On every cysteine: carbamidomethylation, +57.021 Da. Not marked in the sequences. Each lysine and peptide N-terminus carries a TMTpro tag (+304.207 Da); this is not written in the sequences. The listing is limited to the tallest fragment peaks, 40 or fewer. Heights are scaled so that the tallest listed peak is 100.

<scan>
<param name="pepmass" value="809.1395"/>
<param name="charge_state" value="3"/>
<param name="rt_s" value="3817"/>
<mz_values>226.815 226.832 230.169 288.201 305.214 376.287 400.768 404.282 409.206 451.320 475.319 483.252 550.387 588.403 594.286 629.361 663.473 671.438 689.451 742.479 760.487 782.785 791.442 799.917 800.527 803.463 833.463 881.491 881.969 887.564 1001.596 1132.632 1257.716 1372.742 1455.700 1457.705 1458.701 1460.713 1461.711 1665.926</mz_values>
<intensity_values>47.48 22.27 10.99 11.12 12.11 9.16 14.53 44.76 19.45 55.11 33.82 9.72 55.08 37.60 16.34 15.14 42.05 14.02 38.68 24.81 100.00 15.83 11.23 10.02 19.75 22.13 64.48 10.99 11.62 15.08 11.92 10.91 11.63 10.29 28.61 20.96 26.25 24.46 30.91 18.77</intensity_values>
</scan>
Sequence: VAITAPPVDGQANSHLVK
Chance of being right: 99%
Modified residues: only the fixed ones | Chemical formula: C96[13C]14H183N25[15N]4O31 | Error: -0.8 ppm | Share of listed intensity explained: 71% | Order not fixed by the main ion series: P6-V8, G10-A12
Peak labels: 451.320: y1 | 550.387: y2 | 663.473: y3 | 800.527: y4 | 400.768: y4++ | 887.564: y5 | 1001.596: y6 | 1257.716: y9 | 629.361: y9++ | 1372.742: y10 | 1665.926: y13 | 833.463: y13++ | 404.282: b1 | 475.319: b2 | 588.403: b3 | 689.451: b4 | 760.487: b5 | 881.969: b15++ | 671.438: b4-H2O | 742.479: b5-H2O | 376.287: a1 | 803.463: parent-NH3+++ | 409.206: PPVD internal | 594.286: PPVDGQ internal | 305.214: tag ion

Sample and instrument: The protease here was trypsin. Mass spectrometer used: Orbitrap Fusion Lumos.